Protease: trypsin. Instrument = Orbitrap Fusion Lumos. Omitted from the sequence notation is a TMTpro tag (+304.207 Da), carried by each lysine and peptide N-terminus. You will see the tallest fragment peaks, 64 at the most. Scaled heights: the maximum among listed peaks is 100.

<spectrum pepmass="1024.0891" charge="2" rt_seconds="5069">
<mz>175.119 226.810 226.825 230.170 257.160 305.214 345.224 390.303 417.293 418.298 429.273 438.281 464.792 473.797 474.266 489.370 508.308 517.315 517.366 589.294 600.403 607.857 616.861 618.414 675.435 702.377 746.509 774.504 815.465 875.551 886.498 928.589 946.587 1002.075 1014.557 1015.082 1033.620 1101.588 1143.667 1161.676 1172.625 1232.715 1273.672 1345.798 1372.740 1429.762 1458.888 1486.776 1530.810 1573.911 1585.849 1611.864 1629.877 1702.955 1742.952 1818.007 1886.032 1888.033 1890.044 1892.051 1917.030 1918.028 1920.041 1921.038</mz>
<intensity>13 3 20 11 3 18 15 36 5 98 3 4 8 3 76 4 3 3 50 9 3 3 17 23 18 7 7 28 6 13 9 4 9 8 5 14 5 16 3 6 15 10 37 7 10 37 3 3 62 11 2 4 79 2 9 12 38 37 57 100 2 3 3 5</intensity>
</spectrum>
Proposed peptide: IVTGVTASQALLDEAVR [very high, 99%]
PTMs: only the fixed ones
Share of listed intensity explained: 68%
Bond coverage: 15 of 16
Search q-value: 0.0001
Neutral mass: 2046.164 Da
Residues the ladder does not order: A15-V16
Interpreted peaks: {"y1": 175.119, "y2-NH3": 257.160, "tag ion": 305.214, "y3": 345.224, "a1": 390.303, "b1": 418.298, "y4": 474.266, "a2": 489.370, "b2": 517.366, "y5": 589.294, "b3-H2O": 600.403, "b3": 618.414, "b4": 675.435, "y6": 702.377, "a5": 746.509, "b5": 774.504, "y7": 815.465, "b6": 875.551, "y8": 886.498, "b7": 946.587, "y9": 1014.557, "precursor-H2O^2": 1015.082, "b8": 1033.620, "y10": 1101.588, "b9-H2O": 1143.667, "b9": 1161.676, "y11": 1172.625, "b10": 1232.715, "y12": 1273.672, "b11": 1345.798, "y13": 1372.740, "y14": 1429.762, "b12": 1458.888, "y15": 1530.810, "b13": 1573.911, "y16-H2O": 1611.864, "y16": 1629.877, "b14": 1702.955}